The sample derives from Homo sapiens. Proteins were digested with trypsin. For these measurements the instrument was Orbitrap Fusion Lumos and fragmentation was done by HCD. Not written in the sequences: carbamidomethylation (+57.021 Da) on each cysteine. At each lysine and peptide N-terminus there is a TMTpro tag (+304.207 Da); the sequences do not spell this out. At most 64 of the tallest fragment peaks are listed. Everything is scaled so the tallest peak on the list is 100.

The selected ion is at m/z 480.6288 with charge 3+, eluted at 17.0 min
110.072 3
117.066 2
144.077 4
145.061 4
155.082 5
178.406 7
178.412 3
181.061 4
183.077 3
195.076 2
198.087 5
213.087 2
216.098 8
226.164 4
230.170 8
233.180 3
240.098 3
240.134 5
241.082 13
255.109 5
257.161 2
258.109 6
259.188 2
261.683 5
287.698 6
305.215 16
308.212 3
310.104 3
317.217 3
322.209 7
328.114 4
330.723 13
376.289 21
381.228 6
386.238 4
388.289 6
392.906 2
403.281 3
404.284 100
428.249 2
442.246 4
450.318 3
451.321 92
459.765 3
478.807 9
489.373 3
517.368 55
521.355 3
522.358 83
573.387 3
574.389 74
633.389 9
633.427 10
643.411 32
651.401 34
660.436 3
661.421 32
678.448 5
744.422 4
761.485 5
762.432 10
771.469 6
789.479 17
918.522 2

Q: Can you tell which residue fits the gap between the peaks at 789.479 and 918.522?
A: With a residue mass of 129.043, glutamate (E) matches the gap of 129.043.

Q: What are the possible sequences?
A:
1) VLGSQEAK | confident, 99%

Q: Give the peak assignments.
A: b1 = 404.284, y1 = 451.321, y2 = 522.358, b3 = 574.389, b2 = 517.368, y3 = 651.401, b4-H2O = 643.411, b4 = 661.421, a1 = 376.289, b5 = 789.479, whole tag = 305.215, a4 = 633.427, y4-NH3 = 762.432, y3-H2O = 633.389, int. SQ = 216.098, y4-H2O++ = 381.228, b5-H2O = 771.469, int. QE = 258.109, int. SQ-H2O = 198.087, y2++ = 261.683, a5 = 761.485, y1++ = 226.164, int. GS = 145.061, a2 = 489.373, int. QE-H2O = 240.098, b6 = 918.522, int. GS-CO = 117.066

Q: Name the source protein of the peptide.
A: EH domain-binding protein 1-like protein 1 (EHBP1L1, Q8N3D4), residues 911 to 918.

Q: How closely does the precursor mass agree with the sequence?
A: The deviation from the calculated m/z of 480.6286 is +0.3 ppm.

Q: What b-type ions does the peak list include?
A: b1, b2, b3, b4, b5 and b6.